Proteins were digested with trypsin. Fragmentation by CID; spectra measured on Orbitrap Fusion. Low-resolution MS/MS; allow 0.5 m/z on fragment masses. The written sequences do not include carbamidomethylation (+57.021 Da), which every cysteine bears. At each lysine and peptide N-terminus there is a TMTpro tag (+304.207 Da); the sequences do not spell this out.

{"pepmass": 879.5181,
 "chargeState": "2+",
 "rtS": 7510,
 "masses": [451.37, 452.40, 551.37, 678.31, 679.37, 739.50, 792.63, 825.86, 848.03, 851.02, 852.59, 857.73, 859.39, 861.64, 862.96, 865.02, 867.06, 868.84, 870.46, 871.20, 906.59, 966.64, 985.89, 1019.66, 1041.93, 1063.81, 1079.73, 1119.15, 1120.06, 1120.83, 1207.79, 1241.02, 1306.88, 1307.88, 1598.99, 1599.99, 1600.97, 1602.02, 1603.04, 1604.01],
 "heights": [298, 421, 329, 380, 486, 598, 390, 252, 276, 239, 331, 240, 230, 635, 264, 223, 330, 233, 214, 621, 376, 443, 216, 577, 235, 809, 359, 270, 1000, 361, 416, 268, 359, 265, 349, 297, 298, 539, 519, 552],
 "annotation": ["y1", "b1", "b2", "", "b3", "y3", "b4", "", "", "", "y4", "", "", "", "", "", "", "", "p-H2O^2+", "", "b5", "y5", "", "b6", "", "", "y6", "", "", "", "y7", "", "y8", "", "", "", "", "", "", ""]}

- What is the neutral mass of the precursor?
  Multiplying (m/z − 1.00728) by 2 gives a neutral mass of 1757.022 Da.

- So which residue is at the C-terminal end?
  It is lysine (K).

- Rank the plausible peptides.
  FVQLNICQK (very strong, 99%)

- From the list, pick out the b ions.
  b1, b2, b3, b4, b5 and b6.

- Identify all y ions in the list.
  y1, y3, y4, y5, y6, y7 and y8.

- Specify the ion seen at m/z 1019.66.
  Ion b6 is the peak at m/z 1019.66: the first 6 residues (FVQLNI), charge 1+.

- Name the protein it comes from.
  Unconventional myosin-X (MYO10, Q9HD67), residues 224 to 232.